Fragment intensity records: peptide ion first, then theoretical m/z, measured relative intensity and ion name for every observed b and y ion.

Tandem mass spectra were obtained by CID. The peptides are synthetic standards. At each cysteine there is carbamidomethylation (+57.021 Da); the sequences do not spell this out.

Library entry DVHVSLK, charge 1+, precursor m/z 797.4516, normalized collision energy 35
mz:260.1969 int:0.02 = y2
mz:347.2289 int:0.16 = y3
mz:352.1616 int:1.00 = b3
mz:446.2973 int:0.20 = y4
mz:451.2299 int:0.93 = b4
mz:538.2620 int:0.43 = b5
mz:583.3562 int:0.23 = y5
mz:651.3461 int:0.29 = b6
mz:682.4246 int:0.15 = y6

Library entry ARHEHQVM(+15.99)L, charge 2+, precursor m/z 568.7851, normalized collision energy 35
mz:228.1455 int:0.06 = b2
mz:279.1373 int:0.19 = y2
mz:316.1566 int:0.01 = b5 2+
mz:365.2044 int:0.05 = b3
mz:378.2057 int:0.11 = y3
mz:380.1859 int:0.20 = b6 2+
mz:386.6866 int:0.01 = y6 2+
mz:429.7201 int:0.37 = b7 2+
mz:494.2470 int:0.30 = b4
mz:503.2378 int:1.00 = b8 2+
mz:506.2643 int:0.07 = y4
mz:533.2665 int:0.02 = y8 2+
mz:631.3059 int:0.31 = b5
mz:643.3232 int:0.16 = y5
mz:759.3645 int:0.28 = b6
mz:772.3658 int:0.03 = y6
mz:858.4329 int:0.39 = b7
mz:909.4247 int:0.07 = y7

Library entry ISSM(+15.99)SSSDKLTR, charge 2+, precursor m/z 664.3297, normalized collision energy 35
mz:201.1234 int:0.01 = b2
mz:276.1666 int:0.02 = y2
mz:288.1554 int:0.01 = b3
mz:360.2060 int:0.01 = y6 2+
mz:389.2507 int:0.02 = y3
mz:435.1908 int:0.01 = b4
mz:447.2380 int:0.01 = y8 2+
mz:470.2080 int:0.01 = b9 2+
mz:517.3456 int:0.09 = y4
mz:520.7557 int:0.04 = y9 2+
mz:522.2228 int:0.01 = b5
mz:564.2717 int:0.19 = y10 2+
mz:577.2739 int:0.01 = b11 2+
mz:607.7877 int:0.17 = y11 2+
mz:609.2549 int:0.01 = b6
mz:632.3726 int:1.00 = y5
mz:696.2869 int:0.01 = b7
mz:719.4046 int:0.03 = y6
mz:806.4366 int:0.05 = y7
mz:811.3138 int:0.02 = b8
mz:893.4687 int:0.09 = y8
mz:939.4088 int:0.01 = b9
mz:1040.5040 int:0.01 = y9
mz:1052.4928 int:0.01 = b10
mz:1127.5361 int:0.01 = y10
mz:1153.5405 int:0.01 = b11
mz:1214.5681 int:0.01 = y11

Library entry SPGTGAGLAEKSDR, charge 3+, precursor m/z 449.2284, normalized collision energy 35
mz:175.1190 int:0.04 = y1
mz:185.0921 int:0.13 = b2
mz:189.0926 int:0.01 = y3 2+
mz:242.1135 int:0.03 = b3
mz:253.1401 int:0.01 = y4 2+
mz:290.1459 int:0.01 = y2
mz:317.6614 int:0.01 = y5 2+
mz:343.1612 int:0.06 = b4
mz:353.1799 int:0.03 = y6 2+
mz:377.1779 int:0.04 = y3
mz:400.1827 int:0.01 = b5
mz:409.7220 int:0.01 = y7 2+
mz:471.2198 int:0.01 = b6
mz:473.7513 int:0.07 = y9 2+
mz:485.2536 int:0.01 = b11 2+
mz:505.2729 int:0.03 = y4
mz:528.2413 int:0.01 = b7
mz:528.7697 int:0.01 = b12 2+
mz:552.7858 int:0.25 = y11 2+
mz:581.2966 int:1.00 = y12 2+
mz:586.2831 int:0.06 = b13 2+
mz:629.8229 int:0.08 = y13 2+
mz:634.3155 int:0.02 = y5
mz:641.3253 int:0.01 = b8
mz:705.3526 int:0.03 = y6
mz:712.3624 int:0.01 = b9
mz:818.4366 int:0.01 = y7
mz:841.4050 int:0.01 = b10
mz:875.4581 int:0.01 = y8
mz:946.4952 int:0.01 = y9
mz:969.5000 int:0.01 = b11
mz:1003.5167 int:0.01 = y10

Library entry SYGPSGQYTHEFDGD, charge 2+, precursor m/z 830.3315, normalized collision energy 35
mz:251.1026 int:0.01 = b2
mz:306.0932 int:0.02 = y3
mz:308.1241 int:0.01 = b3
mz:405.1768 int:0.02 = b4
mz:453.1616 int:0.06 = y4
mz:492.1907 int:0.02 = y8 2+
mz:492.2089 int:0.02 = b5
mz:539.7331 int:0.03 = b10 2+
mz:549.2303 int:0.02 = b6
mz:556.2200 int:0.04 = y9 2+
mz:582.2042 int:0.11 = y5
mz:604.2543 int:0.03 = b11 2+
mz:628.2467 int:0.03 = y11 2+
mz:676.7731 int:0.25 = y12 2+
mz:677.2889 int:0.20 = b7
mz:677.7886 int:0.20 = b12 2+
mz:705.2839 int:1.00 = y13 2+
mz:719.2631 int:0.15 = y6
mz:735.3021 int:0.30 = b13 2+
mz:763.8127 int:0.40 = b14 2+
mz:786.8155 int:0.25 = y14 2+
mz:820.3108 int:0.08 = y7
mz:840.3522 int:0.02 = b8
mz:941.4000 int:0.03 = b9
mz:983.3741 int:0.23 = y8
mz:1078.4589 int:0.03 = b10
mz:1111.4327 int:0.03 = y9
mz:1168.4541 int:0.12 = y10
mz:1207.5015 int:0.05 = b11
mz:1255.4862 int:0.03 = y11
mz:1352.5389 int:0.04 = y12
mz:1354.5698 int:0.08 = b12
mz:1409.5604 int:0.08 = y13
mz:1469.5968 int:0.01 = b13
mz:1526.6183 int:0.01 = b14

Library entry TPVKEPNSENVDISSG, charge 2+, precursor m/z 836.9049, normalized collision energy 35
mz:250.1034 int:0.02 = y3
mz:298.1761 int:0.06 = b3
mz:363.1874 int:0.01 = y4
mz:426.2711 int:0.14 = b4
mz:427.2243 int:0.04 = b8 2+
mz:478.2144 int:0.14 = y5
mz:548.7671 int:0.10 = b10 2+
mz:555.3137 int:0.22 = b5
mz:577.2828 int:0.16 = y6
mz:598.3013 int:0.15 = b11 2+
mz:652.3665 int:0.09 = b6
mz:655.8148 int:0.91 = b12 2+
mz:688.3204 int:0.04 = y13 2+
mz:691.3257 int:0.19 = y7
mz:712.3568 int:1.00 = b13 2+
mz:737.8546 int:0.18 = y14 2+
mz:755.8728 int:0.33 = b14 2+
mz:766.4094 int:0.13 = b7
mz:786.3810 int:0.10 = y15 2+
mz:799.3889 int:0.43 = b15 2+
mz:820.3683 int:0.27 = y8
mz:853.4414 int:0.04 = b8
mz:907.4003 int:0.02 = y9
mz:982.4840 int:0.23 = b9
mz:1021.4432 int:0.04 = y10
mz:1096.5270 int:0.19 = b10
mz:1118.4960 int:0.31 = y11
mz:1195.5953 int:0.63 = b11
mz:1247.5386 int:0.19 = y12
mz:1310.6223 int:0.40 = b12
mz:1375.6335 int:0.12 = y13
mz:1423.7063 int:0.16 = b13

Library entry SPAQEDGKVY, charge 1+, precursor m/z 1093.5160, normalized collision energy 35
mz:384.1878 int:0.03 = b4
mz:409.2445 int:0.01 = y3
mz:466.2660 int:0.03 = y4
mz:513.2303 int:0.08 = b5
mz:581.2930 int:0.03 = y5
mz:628.2573 int:0.22 = b6
mz:685.2787 int:0.05 = b7
mz:710.3356 int:0.07 = y6
mz:813.3737 int:0.51 = b8
mz:838.3941 int:0.08 = y7
mz:909.4312 int:0.16 = y8
mz:912.4421 int:1.00 = b9
mz:1006.4840 int:0.01 = y9

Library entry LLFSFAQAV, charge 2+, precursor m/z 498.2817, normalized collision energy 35
mz:189.1234 int:0.40 = y2
mz:227.1754 int:0.27 = b2
mz:317.1819 int:0.48 = y3
mz:374.2438 int:0.33 = b3
mz:388.2191 int:0.97 = y4
mz:461.2758 int:0.38 = b4
mz:535.2875 int:0.37 = y5
mz:608.3442 int:0.80 = b5
mz:622.3195 int:0.43 = y6
mz:679.3813 int:0.65 = b6
mz:769.3879 int:0.27 = y7
mz:807.4399 int:0.97 = b7
mz:878.4771 int:1.00 = b8

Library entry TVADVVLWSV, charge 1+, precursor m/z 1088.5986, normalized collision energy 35
mz:387.1874 int:0.02 = b4
mz:391.1976 int:0.01 = y3
mz:486.2558 int:0.04 = b5
mz:504.2816 int:0.02 = y4
mz:585.3243 int:0.14 = b6
mz:603.3501 int:0.05 = y5
mz:698.4083 int:0.36 = b7
mz:702.4185 int:0.01 = y6
mz:817.4454 int:0.02 = y7
mz:884.4876 int:1.00 = b8
mz:888.4825 int:0.04 = y8
mz:971.5197 int:0.53 = b9
mz:987.5510 int:0.01 = y9

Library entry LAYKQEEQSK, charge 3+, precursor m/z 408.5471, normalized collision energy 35
mz:147.1128 int:0.01 = y1
mz:185.1284 int:0.15 = b2
mz:234.1448 int:0.01 = y2
mz:246.1266 int:0.01 = y4 2+
mz:302.6763 int:0.01 = b5 2+
mz:348.1918 int:0.01 = b3
mz:362.2034 int:0.01 = y3
mz:367.1976 int:0.01 = b6 2+
mz:374.6772 int:0.01 = y6 2+
mz:438.7247 int:0.02 = y7 2+
mz:476.2867 int:0.01 = b4
mz:491.2460 int:0.02 = y4
mz:520.2563 int:1.00 = y8 2+
mz:539.2642 int:0.01 = b9 2+
mz:555.7749 int:0.35 = y9 2+
mz:604.3453 int:0.01 = b5
mz:620.2886 int:0.01 = y5
mz:733.3879 int:0.01 = b6
mz:748.3472 int:0.01 = y6
mz:876.4421 int:0.01 = y7

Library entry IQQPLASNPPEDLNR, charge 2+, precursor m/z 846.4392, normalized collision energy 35
mz:242.1499 int:0.03 = b2
mz:289.1619 int:0.02 = y2
mz:370.2085 int:0.19 = b3
mz:402.2459 int:0.15 = y3
mz:420.7141 int:0.01 = y7 2+
mz:467.2613 int:0.02 = b4
mz:517.2729 int:0.15 = y4
mz:521.2516 int:0.05 = y9 2+
mz:556.7702 int:0.01 = y10 2+
mz:580.3453 int:0.07 = b5
mz:613.3122 int:0.01 = y11 2+
mz:646.3155 int:0.07 = y5
mz:651.3824 int:0.22 = b6
mz:661.8386 int:0.25 = y12 2+
mz:725.8679 int:0.54 = y13 2+
mz:738.4145 int:0.13 = b7
mz:743.3682 int:0.13 = y6
mz:789.8972 int:0.05 = y14 2+
mz:840.4210 int:0.67 = y7
mz:852.4574 int:0.03 = b8
mz:949.5101 int:0.05 = b9
mz:954.4639 int:0.33 = y8
mz:1041.4960 int:0.45 = y9
mz:1046.5629 int:0.02 = b10
mz:1112.5331 int:0.27 = y10
mz:1175.6055 int:0.03 = b11
mz:1225.6172 int:0.03 = y11
mz:1290.6324 int:0.05 = b12
mz:1322.6699 int:1.00 = y12
mz:1403.7166 int:0.03 = b13
mz:1450.7285 int:0.13 = y13
mz:1517.7594 int:0.03 = b14

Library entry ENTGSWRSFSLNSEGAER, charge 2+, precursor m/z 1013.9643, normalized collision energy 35
mz:304.1616 int:0.01 = y2
mz:345.1405 int:0.01 = b3
mz:375.1987 int:0.01 = y3
mz:402.1619 int:0.01 = b4
mz:432.2201 int:0.32 = y4
mz:489.1940 int:0.01 = b5
mz:533.2410 int:0.01 = b9 2+
mz:555.2647 int:0.01 = y10 2+
mz:561.2627 int:0.02 = y5
mz:598.7808 int:0.01 = y11 2+
mz:633.2991 int:0.02 = b11 2+
mz:648.2947 int:0.09 = y6
mz:675.2733 int:0.02 = b6
mz:676.8313 int:0.01 = y12 2+
mz:690.3206 int:0.01 = b12 2+
mz:762.3376 int:0.12 = y7
mz:769.8710 int:0.08 = y13 2+
mz:798.3578 int:0.02 = b14 2+
mz:813.3870 int:0.06 = y14 2+
mz:826.8686 int:0.02 = b15 2+
mz:831.3744 int:0.12 = b7
mz:841.8977 int:0.10 = y15 2+
mz:862.3871 int:0.02 = b16 2+
mz:875.4218 int:0.13 = y8
mz:892.4215 int:0.09 = y16 2+
mz:918.4064 int:0.06 = b8
mz:926.9084 int:0.01 = b17 2+
mz:949.4430 int:1.00 = y17 2+
mz:962.4537 int:0.23 = y9
mz:1065.4749 int:0.05 = b9
mz:1109.5222 int:0.17 = y10
mz:1152.5068 int:0.04 = b10
mz:1196.5542 int:0.49 = y11
mz:1265.5909 int:0.08 = b11
mz:1352.6553 int:0.01 = y12
mz:1379.6339 int:0.08 = b12
mz:1466.6659 int:0.05 = b13
mz:1538.7346 int:0.01 = y13
mz:1595.7085 int:0.32 = b14
mz:1652.7300 int:0.02 = b15
mz:1723.7671 int:0.03 = b16
mz:1783.8358 int:0.01 = y16
mz:1852.8097 int:0.17 = b17